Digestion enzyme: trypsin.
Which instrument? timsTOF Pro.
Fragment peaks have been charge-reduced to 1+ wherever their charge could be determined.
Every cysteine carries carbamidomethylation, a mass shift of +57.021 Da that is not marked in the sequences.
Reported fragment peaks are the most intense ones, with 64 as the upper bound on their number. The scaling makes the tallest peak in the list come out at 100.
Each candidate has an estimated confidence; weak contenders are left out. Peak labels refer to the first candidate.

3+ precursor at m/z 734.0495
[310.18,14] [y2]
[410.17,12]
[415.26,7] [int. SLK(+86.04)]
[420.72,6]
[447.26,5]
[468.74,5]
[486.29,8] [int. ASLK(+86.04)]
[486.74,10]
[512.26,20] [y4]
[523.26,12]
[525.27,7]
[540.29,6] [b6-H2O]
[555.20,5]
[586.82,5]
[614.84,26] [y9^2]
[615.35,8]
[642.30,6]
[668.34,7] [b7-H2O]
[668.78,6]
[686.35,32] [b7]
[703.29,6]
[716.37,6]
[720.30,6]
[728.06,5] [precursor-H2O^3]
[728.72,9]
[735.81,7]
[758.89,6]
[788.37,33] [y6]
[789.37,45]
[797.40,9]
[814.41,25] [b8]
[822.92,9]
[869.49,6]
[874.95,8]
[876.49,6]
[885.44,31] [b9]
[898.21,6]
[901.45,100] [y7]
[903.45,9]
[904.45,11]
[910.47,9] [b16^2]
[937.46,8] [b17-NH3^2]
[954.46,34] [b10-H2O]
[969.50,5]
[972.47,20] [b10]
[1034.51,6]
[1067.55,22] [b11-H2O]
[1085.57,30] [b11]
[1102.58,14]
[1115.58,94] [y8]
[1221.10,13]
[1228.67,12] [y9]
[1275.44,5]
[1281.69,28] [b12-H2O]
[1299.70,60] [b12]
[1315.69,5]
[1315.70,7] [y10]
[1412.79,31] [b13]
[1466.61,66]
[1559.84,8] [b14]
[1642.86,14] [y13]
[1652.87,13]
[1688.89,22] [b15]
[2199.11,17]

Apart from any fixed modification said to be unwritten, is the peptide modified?
Yes. Modification(s): hydroxyisobutyrylation on K12.

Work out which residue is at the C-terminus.
It is lysine (K).

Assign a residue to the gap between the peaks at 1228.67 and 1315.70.
The difference is 87.03, which corresponds to serine (S), residue mass 87.03.

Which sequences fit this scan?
{"QAASSLQQASLK(+86.04)LFEMAYK": "fairly high"}

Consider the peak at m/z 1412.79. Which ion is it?
The identity of the m/z 1412.79 peak is b13: the first 13 residues (QAASSLQQASLKL), charge 1+.